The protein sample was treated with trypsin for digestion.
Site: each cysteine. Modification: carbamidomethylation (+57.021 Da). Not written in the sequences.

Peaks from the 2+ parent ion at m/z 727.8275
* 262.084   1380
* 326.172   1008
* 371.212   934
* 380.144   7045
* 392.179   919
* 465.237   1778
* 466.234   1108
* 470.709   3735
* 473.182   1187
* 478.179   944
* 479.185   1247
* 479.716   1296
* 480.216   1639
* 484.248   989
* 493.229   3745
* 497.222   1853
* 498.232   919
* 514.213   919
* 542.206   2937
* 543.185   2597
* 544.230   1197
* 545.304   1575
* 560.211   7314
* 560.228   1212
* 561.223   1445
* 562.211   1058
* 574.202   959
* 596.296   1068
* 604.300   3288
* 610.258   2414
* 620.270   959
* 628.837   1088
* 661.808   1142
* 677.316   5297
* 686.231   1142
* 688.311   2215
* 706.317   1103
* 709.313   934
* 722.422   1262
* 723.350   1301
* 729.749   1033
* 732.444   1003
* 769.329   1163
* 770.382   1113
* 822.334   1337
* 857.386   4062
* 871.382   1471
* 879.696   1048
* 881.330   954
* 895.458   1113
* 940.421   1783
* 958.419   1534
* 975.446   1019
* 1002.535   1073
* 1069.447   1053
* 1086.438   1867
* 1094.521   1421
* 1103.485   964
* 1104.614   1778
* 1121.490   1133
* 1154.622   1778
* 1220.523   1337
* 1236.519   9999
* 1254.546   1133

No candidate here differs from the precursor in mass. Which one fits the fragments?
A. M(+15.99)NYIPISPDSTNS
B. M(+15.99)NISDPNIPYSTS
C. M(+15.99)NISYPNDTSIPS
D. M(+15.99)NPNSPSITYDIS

Option D. How many b and y ions does each candidate match? 1 for A, 1 for B, 1 for C and 9 for D.

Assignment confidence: very strong, 99%
Marked peaks: 262.084 is b2, 380.144 is internal TYD, 392.179 is internal YDI, 473.182 is b4, 493.229 is internal ITYD, 497.222 is y4, 542.206 is b5-H2O, 543.185 is b5-NH3, 560.211 is b5, 677.316 is internal PSITYD, 857.386 is b8, 895.458 is y8, 940.421 is b9-H2O, 958.419 is b9, 1103.485 is b10-H2O, 1121.490 is b10, 1236.519 is b11